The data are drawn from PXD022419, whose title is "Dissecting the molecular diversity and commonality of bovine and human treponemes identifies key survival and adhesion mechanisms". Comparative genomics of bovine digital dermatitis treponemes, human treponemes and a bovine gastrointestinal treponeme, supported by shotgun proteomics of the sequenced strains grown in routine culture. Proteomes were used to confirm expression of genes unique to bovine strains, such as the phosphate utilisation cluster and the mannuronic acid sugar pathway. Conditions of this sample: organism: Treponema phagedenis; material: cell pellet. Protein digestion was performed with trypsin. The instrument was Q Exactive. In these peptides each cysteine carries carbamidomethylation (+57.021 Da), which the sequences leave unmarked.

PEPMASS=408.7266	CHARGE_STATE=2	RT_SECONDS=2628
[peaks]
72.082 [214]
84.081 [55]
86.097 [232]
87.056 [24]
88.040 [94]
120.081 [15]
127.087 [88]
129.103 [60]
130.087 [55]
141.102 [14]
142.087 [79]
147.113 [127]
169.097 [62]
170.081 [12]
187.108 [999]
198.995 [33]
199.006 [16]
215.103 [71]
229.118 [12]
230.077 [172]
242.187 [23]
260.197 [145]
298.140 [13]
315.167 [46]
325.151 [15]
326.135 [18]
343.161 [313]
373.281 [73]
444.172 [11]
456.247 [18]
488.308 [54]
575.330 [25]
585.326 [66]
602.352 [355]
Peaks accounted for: a(2) 187.11, y(5) 602.35, internal NDL 343.16, imm(L/I) 86.10, imm(V) 72.08, internal ND 230.08, y(2) 260.20, y(1) 147.11, a(1) 88.04, y(3) 373.28, b(2) 215.10, y(5)-NH3 585.33, y(1)-H2O 129.10, imm(K-NH3) 84.08, y(1)-NH3 130.09, y(4) 488.31, imm(N) 87.06, y(2)-H2O 242.19, internal NDLL 456.25, internal DL 229.12, b(4) 444.17
Interpretation: DVNDLLK
Certainty: confident
Formula: C35H61N9O13; Calculated monoisotopic mass: 815.4389 Da; Precursor mass error: -0.3 ppm; Share of listed intensity explained: 88%; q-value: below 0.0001; Order taken from the database: D1-V2